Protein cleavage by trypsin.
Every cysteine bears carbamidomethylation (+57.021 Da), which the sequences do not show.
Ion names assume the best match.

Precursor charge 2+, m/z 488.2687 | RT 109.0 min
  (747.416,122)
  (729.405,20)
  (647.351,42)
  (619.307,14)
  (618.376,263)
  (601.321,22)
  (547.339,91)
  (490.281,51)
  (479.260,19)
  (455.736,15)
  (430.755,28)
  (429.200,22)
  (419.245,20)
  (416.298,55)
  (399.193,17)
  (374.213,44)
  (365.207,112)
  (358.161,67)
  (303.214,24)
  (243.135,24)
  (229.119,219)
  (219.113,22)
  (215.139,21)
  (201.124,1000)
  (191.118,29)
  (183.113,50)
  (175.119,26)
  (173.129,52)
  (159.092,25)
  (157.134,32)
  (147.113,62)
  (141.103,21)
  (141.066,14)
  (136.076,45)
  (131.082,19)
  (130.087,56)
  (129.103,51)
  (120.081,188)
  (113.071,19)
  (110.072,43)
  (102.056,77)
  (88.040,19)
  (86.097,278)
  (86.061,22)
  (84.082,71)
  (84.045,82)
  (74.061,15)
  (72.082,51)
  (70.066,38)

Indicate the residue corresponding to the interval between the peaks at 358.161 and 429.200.
gap=71.039; residue=alanine (A); residue mass=71.037

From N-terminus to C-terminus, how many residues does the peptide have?
8 residues.

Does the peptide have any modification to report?
No, none to report.

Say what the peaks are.
147.113 = y1+, 303.214 = y2+, 416.298 = y3+, 547.339 = y4+, 618.376 = y5+, 747.416 = y6+, 374.213 = y6++, 430.755 = y7++, 229.119 = b2+, 358.161 = b3+, 429.200 = b4+, 129.103 = y1-H2O+, 130.087 = y1-NH3+, 729.405 = y6-H2O+, 365.207 = y6-H2O++, 88.040 = a1+, 201.124 = a2+, 479.260 = p-H2O++, 215.139 = internal LE-CO, 243.135 = internal LE, 84.045 = immonium E-H2O, 84.082 = immonium K-NH3, 86.097 = immonium L/I, 102.056 = immonium E

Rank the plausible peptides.
DLEAMLRK
Reliability: near certain
Other candidates: none found

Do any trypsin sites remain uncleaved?
1 (after R7).

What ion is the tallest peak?
At m/z 201.124: a2+, corresponding to the first 2 residues (DL), charge 1+, minus CO.

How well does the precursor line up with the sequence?
Calc. m/z 488.2682, error +1.0 ppm.